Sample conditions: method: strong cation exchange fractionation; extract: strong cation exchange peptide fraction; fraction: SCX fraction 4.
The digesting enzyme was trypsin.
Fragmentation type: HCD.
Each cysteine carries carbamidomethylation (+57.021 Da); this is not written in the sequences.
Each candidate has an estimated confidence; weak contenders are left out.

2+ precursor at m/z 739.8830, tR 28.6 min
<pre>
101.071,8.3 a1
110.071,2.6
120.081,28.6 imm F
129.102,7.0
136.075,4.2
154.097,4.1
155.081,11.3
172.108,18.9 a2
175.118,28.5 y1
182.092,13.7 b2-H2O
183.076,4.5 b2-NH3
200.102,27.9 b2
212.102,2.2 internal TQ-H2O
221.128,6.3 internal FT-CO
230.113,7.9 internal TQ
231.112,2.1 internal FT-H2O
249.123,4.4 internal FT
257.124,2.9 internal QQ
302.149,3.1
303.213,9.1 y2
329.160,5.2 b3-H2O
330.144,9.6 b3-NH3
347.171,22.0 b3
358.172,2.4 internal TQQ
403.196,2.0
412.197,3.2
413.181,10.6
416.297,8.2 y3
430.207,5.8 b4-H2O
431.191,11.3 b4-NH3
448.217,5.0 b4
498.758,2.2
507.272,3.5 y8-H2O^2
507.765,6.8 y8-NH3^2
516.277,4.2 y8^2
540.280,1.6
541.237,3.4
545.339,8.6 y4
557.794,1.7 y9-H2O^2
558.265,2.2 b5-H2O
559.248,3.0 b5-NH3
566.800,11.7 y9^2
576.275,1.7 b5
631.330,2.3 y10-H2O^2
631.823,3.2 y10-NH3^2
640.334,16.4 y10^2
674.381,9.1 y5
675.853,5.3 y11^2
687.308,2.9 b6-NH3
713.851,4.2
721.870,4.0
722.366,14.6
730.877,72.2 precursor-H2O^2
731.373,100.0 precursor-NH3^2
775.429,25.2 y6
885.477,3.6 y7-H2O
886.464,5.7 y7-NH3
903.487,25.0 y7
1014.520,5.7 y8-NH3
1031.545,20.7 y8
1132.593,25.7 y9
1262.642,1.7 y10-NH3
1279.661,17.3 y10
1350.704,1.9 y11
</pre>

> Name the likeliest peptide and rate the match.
{"QAFTQQTEELKR": 0.99}

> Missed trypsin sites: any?
1, C-terminal to K11.

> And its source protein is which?
Myosin-3 (MYH3, P11055), residues 1307 to 1318.